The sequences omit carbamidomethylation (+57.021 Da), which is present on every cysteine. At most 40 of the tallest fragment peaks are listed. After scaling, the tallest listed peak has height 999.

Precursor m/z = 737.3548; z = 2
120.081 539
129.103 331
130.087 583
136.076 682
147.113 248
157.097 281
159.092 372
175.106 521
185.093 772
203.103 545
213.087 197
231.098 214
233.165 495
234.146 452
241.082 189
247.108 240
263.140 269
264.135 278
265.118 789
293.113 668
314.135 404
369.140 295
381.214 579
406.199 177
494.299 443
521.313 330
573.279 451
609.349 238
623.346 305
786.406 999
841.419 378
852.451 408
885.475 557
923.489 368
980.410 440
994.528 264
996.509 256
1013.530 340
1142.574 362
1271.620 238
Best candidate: TTEEQVYELFSK
How sure: 99%
PTMs: none; Theoretical neutral mass: 1472.7035 Da; Matched intensity: 70%; Backbone bonds with an ion: 10 of 11; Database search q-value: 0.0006; From protein: Nuclear cap-binding protein subunit 2 (SMACR_05283, A0A8S8ZN74); Protein positions: 68-79; Species: Sordaria macrospora; Cleavage: one end was not made by the enzyme; Residues the ladder does not order: none
Assigned peaks: 147.11 y1 +K, 234.15 y2 +S, 381.21 y3 +F, 494.30 y4 +L, 623.35 y5 +E, 786.41 y6 +Y, 885.48 y7 +V, 1013.53 y8 +Q, 1142.57 y9 +E, 1271.62 y10 +E, 203.10 b2 +TT, 129.10 y1-18, 130.09 y1-17, 996.51 y8-17, 185.09 b2-18, 314.14 b3-18, 175.11 a2, 213.09 int TE-18, 231.10 int TE, 263.14 int VY, 265.12 int YE-28, 293.11 int YE, 406.20 int YEL, 120.08 immonium F, 136.08 immonium Y

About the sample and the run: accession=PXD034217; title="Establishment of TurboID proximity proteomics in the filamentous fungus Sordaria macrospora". The sample comes from Sordaria macrospora. The digestion used trypsin. These spectra were measured on Q Exactive HF. Fragments with a clear isotope pattern were recalculated as singly charged ions.